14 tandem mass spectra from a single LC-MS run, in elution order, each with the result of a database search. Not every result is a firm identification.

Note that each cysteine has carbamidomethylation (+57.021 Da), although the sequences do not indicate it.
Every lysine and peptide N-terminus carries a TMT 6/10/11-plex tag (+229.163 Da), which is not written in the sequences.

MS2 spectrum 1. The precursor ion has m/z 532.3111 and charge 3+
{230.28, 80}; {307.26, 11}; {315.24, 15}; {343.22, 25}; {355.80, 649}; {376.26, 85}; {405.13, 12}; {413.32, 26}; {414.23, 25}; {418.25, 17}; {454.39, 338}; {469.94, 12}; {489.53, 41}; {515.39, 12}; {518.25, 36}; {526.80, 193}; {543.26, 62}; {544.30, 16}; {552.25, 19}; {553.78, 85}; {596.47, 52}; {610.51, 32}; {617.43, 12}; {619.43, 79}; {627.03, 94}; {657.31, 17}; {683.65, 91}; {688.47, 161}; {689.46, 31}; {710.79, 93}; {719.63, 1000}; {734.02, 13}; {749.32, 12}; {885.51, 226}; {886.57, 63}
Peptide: unknown
Observed mass: 1593.911 Da

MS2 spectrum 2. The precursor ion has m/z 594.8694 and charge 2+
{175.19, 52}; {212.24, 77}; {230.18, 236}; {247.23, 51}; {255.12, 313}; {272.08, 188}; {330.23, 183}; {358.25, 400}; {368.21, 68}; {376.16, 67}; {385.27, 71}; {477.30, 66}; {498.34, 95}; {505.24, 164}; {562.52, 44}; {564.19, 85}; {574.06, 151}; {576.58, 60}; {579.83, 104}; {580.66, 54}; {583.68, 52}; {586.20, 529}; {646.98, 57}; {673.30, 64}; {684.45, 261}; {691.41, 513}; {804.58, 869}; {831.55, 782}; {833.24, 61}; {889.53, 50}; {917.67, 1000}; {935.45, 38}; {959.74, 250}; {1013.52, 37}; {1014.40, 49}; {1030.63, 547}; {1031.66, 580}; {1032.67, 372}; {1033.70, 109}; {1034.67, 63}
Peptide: QFSVLLPR
Confidence: 0.99
Close rivals: nothing close
Chemical formula: C53[13C]4H94N13[15N]O13; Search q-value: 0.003; Observed mass: 1187.724 Da; Specificity: one end was not made by the enzyme
Marked peaks: 175.19 (y1), 272.08 (y2), 385.27 (y3), 498.34 (y4), 684.45 (y6), 831.55 (y7), 358.25 (b1), 505.24 (b2), 691.41 (b4), 804.58 (b5), 917.67 (b6), 255.12 (y2-NH3), 368.21 (y3-NH3), 673.30 (b4-H2O), 330.23 (a1), 477.30 (a2), 889.53 (a6), 586.20 (precursor-H2O++)

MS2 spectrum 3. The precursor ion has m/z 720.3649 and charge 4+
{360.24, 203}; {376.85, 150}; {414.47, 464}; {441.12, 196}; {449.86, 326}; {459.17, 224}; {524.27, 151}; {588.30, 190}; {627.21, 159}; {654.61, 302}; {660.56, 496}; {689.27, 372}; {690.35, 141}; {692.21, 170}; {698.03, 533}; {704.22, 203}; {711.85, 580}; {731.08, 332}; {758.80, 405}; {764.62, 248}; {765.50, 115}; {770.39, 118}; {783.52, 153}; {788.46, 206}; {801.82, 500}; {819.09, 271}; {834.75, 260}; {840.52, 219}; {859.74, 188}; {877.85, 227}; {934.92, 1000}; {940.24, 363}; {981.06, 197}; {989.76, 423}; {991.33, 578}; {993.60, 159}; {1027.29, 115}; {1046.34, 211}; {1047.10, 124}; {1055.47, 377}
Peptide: GALNGQGALNSQEEEEVIVTEVGQR with a sodium ion in place of a proton (+21.982 Da); the site is not settled
Confidence: 0.40
Close rivals: another sequence or form, probability 0.60
Observed mass: 2877.430 Da
Marked peaks: 360.24 (y3), 459.17 (y4), 588.30 (y5), 689.27 (y6), 788.46 (y7), 877.85 (y15++), 934.92 (y16++), 991.33 (y17++), 1055.47 (y19++), 940.24 (b16++), 989.76 (b17++), 993.60 (b9-H2O), 801.82 (b14-H2O++), 770.39 (b6 or y7-H2O), 690.35 (y6 isotope)

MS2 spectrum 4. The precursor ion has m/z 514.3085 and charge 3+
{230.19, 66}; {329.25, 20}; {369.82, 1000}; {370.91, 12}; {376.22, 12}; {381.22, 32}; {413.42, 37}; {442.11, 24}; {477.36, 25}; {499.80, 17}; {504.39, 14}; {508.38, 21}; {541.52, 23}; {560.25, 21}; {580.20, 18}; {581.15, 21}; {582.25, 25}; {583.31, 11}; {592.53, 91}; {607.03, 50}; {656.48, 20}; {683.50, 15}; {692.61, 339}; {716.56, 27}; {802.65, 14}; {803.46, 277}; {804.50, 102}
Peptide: VIVFDGVPSK with a sodium ion in place of a proton (+21.982 Da); the site is not settled
Confidence: 0.40
Close rivals: another sequence or form, probability 0.60
Observed mass: 1539.904 Da
Marked peaks: 560.25 (y3), 716.56 (y5), 607.03 (y9++), 329.25 (b1), 413.42 (b5++), 508.38 (precursor-H2O+++)

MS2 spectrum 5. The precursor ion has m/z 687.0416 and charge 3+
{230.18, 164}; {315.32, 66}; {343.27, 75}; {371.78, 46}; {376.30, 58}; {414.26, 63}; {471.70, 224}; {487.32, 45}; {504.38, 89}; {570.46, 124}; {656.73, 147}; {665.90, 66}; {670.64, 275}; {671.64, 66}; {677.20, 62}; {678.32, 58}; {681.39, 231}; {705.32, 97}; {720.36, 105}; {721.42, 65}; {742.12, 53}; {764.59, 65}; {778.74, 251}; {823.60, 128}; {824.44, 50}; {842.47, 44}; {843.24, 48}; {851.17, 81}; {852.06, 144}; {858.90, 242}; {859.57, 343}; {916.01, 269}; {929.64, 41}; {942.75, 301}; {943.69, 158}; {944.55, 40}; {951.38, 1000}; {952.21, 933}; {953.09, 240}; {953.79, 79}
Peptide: IAYQLAVEAESEQK with a sodium ion in place of a proton (+21.982 Da) (unlocalised)
Confidence: 0.90
Close rivals: nothing close
Observed mass: 2058.103 Da
Marked peaks: 376.30 (y1), 504.38 (y2), 720.36 (y4), 942.75 (y6), 471.70 (y6++), 742.12 (y11++), 823.60 (y12++), 858.90 (y13++), 343.27 (b1), 414.26 (b2), 705.32 (b4), 670.64 (b10++), 778.74 (b12++), 842.47 (b13++), 487.32 (y2-NH3), 315.32 (a1), 681.39 (precursor-H2O+++), 943.69 (y6 isotope)

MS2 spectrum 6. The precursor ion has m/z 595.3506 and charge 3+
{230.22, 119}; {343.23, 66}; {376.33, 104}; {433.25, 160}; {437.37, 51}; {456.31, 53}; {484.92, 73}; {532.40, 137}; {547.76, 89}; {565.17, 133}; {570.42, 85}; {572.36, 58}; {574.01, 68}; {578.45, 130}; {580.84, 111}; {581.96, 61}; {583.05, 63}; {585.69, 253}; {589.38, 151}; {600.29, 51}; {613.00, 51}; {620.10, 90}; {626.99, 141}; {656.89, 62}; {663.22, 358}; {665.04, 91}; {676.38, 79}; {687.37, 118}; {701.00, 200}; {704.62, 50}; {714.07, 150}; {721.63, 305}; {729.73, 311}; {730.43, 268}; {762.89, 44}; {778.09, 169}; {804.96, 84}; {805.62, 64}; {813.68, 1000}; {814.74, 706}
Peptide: no confident match
Observed mass: 1783.030 Da

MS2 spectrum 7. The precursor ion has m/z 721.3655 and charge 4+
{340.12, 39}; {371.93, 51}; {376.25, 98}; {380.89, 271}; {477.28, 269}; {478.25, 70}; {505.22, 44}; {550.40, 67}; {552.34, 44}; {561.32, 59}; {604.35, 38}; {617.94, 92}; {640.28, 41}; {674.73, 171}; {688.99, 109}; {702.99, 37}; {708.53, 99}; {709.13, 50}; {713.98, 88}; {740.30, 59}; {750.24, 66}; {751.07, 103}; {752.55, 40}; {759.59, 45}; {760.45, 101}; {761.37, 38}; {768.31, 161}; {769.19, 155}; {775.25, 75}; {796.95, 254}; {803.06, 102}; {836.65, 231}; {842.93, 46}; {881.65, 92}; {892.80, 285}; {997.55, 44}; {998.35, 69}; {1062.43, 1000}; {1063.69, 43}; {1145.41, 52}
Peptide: MGDEGGESELLGEDLPLEPSVTK + a sodium ion in place of a proton (+21.982 Da) (site open)
Confidence: 0.40
Close rivals: another sequence or form, probability 0.60
Observed mass: 2881.433 Da
Marked peaks: 376.25 (y1), 477.28 (y2), 760.45 (y5), 380.89 (y5++), 768.31 (y12++), 674.73 (b11++), 702.99 (b12++), 1062.43 (b18++), 505.22 (a3), 617.94 (y9++ or b10++), 881.65 (y14++ or b15++), 478.25 (y2 isotope), 761.37 (y5 isotope)

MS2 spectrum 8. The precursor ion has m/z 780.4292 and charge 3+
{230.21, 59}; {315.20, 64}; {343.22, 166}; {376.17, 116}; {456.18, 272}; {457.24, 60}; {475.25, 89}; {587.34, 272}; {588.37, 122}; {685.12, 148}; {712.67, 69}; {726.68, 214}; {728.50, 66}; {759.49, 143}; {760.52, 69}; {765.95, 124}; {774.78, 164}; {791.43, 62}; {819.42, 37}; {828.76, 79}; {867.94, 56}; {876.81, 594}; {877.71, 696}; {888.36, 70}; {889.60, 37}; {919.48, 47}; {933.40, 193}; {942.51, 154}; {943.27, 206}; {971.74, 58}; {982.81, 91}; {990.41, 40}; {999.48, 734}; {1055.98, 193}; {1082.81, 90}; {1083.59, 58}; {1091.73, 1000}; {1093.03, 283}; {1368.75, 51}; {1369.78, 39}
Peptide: ILMPSLSPTMEEGNIVK, carrying a sodium ion in place of a proton (+21.982 Da) at an undetermined site
Confidence: 0.90
Close rivals: nothing close
Observed mass: 2338.266 Da
Marked peaks: 376.17 (y1), 475.25 (y2), 588.37 (y3), 759.49 (y5), 888.36 (y6), 1368.75 (y10), 685.12 (y10++), 728.50 (y11++), 942.51 (y15++), 999.48 (y16++), 343.22 (b1), 456.18 (b2), 587.34 (b3), 726.68 (b11++), 982.81 (b16++), 315.20 (a1), 876.81 (y14++ or b14++), 933.40 (b15++ or y15-H2O++), 760.52 (y5 isotope), 1369.78 (y10 isotope)

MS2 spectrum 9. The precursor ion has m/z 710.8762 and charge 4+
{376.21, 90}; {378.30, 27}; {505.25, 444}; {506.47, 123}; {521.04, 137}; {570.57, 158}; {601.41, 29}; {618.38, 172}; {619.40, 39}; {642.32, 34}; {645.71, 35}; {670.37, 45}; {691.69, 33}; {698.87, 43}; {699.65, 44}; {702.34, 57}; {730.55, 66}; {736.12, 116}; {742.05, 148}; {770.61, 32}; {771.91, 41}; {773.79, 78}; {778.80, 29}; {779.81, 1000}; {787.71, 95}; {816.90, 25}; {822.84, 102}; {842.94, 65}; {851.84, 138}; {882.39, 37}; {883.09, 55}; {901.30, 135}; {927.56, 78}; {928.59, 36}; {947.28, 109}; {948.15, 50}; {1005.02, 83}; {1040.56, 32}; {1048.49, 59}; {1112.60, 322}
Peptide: AVELLGDIVQNCSLEDSQIEK, carrying a sodium ion in place of a proton (+21.982 Da) at an undetermined site
Confidence: 0.90
Close rivals: nothing close
Observed mass: 2839.476 Da
Marked peaks: 376.21 (y1), 505.25 (y2), 618.38 (y3), 730.55 (y10++), 787.71 (y11++), 851.84 (y12++), 901.30 (y13++), 642.32 (b4), 927.56 (b7), 1040.56 (b8), 521.04 (b8++), 570.57 (b9++), 947.28 (b15++), 601.41 (y3-NH3), 619.40 (y3 isotope), 928.59 (b7 isotope)

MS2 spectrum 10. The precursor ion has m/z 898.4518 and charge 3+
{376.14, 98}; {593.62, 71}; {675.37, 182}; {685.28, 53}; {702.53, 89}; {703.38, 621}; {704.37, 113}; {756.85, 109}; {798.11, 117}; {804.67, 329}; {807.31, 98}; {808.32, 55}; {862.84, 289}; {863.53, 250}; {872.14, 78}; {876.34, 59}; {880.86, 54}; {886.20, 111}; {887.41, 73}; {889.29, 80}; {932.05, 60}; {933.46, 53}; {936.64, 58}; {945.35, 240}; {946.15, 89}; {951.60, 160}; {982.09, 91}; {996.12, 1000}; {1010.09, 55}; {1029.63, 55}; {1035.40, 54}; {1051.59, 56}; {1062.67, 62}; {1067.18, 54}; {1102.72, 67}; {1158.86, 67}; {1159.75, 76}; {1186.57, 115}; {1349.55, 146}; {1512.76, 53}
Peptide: DW[+31.9898]SFYLLYYTEFTPTEK
Confidence: 0.35
Close rivals: another sequence or form, probability 0.65
Observed mass: 2692.334 Da
Marked peaks: 376.14 (y1), 703.38 (y4), 804.67 (y5), 951.60 (y6), 1186.57 (b7), 1349.55 (b8), 675.37 (b8++), 1512.76 (b9), 756.85 (b9++), 807.31 (b10++), 872.14 (b11++), 945.35 (b12++), 996.12 (b13++), 1159.75 (b16++), 685.28 (y4-H2O), 933.46 (y6-H2O), 1062.67 (y7-H2O), 862.84 (b11-H2O++), 936.64 (b12-H2O++), 1035.40 (b14-H2O++), 704.37 (y4 isotope)

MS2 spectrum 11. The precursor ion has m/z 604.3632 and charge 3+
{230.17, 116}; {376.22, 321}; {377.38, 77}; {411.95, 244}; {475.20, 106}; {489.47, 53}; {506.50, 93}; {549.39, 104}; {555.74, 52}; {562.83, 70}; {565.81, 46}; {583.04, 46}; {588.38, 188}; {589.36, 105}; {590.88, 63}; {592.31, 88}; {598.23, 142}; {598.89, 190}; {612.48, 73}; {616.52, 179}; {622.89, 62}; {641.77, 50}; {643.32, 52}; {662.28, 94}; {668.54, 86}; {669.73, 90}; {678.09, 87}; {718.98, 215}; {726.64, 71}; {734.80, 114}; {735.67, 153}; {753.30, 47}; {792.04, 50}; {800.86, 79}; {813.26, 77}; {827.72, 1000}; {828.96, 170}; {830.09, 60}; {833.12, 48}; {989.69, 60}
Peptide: ISGEIMELVLVK plus a sodium ion in place of a proton (+21.982 Da), site not determined
Confidence: 0.90
Close rivals: nothing close
Observed mass: 1810.068 Da
Marked peaks: 376.22 (y1), 475.20 (y2), 588.38 (y3), 734.80 (y11++), 616.52 (b4), 506.50 (b7++), 562.83 (b8++), 612.48 (b9++), 377.38 (y1 isotope)

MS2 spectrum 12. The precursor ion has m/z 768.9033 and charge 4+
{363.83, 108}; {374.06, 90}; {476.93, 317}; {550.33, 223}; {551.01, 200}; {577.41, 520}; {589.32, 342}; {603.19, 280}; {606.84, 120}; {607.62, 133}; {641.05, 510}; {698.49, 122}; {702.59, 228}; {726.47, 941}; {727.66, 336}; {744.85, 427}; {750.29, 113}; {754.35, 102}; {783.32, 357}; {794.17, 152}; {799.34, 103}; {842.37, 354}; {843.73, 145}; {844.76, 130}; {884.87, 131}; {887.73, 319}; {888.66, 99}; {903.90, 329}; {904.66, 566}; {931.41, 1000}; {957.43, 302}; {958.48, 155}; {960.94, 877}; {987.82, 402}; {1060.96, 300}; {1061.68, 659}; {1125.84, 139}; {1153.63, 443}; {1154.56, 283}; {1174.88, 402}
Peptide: no confident match
Observed mass: 3071.584 Da

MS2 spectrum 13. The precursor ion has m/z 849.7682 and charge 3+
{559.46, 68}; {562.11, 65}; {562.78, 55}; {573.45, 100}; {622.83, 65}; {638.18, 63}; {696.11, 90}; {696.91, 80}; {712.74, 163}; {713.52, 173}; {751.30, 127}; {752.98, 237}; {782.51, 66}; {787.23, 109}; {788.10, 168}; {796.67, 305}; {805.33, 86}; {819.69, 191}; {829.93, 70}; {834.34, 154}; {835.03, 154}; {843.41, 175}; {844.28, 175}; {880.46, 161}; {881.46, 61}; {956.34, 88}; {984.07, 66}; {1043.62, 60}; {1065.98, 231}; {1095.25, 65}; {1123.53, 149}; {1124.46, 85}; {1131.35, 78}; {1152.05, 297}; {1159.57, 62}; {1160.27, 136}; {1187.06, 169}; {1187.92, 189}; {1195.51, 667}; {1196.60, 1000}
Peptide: no peptide assigned
Observed mass: 2546.283 Da

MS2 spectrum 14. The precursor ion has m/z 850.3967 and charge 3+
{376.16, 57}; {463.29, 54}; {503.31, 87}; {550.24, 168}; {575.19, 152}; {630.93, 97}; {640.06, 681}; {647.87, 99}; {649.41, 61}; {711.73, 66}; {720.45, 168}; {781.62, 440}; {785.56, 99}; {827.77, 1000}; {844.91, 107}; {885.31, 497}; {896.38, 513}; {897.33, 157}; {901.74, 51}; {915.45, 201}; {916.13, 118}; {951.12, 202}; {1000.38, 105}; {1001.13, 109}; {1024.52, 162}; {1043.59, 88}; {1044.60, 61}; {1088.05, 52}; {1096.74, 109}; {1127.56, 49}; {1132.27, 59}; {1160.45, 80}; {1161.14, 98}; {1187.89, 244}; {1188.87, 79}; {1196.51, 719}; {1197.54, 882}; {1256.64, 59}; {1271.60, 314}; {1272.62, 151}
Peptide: GSEYDDFLDEFMEAVSSK with a sodium ion in place of a proton (+21.982 Da); the site is not settled
Confidence: 0.90
Close rivals: nothing close
Observed mass: 2548.168 Da
Marked peaks: 376.16 (y1), 463.29 (y2), 550.24 (y3), 649.41 (y4), 720.45 (y5), 640.06 (y9++), 827.77 (y12++), 885.31 (y13++), 1132.27 (y17++), 503.31 (b3), 896.38 (b6), 1043.59 (b7), 1271.60 (b9), 915.45 (b13++), 951.12 (b14++), 1000.38 (b15++), 630.93 (y9-H2O++), 897.33 (b6 isotope), 1044.60 (b7 isotope), 1272.62 (b9 isotope)

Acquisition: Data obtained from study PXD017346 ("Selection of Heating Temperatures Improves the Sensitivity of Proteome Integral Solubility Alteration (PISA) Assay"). The sample under study is from Homo sapiens. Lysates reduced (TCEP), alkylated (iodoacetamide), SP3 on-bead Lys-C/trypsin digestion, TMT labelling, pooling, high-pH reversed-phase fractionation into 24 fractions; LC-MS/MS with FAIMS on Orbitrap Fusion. Sample conditions: material: cell line lysate. Proteins were proteolysed with trypsin. MS instrument: Orbitrap Fusion | fragmentation: CID. Low-resolution MS/MS; allow 0.5 m/z on fragment masses.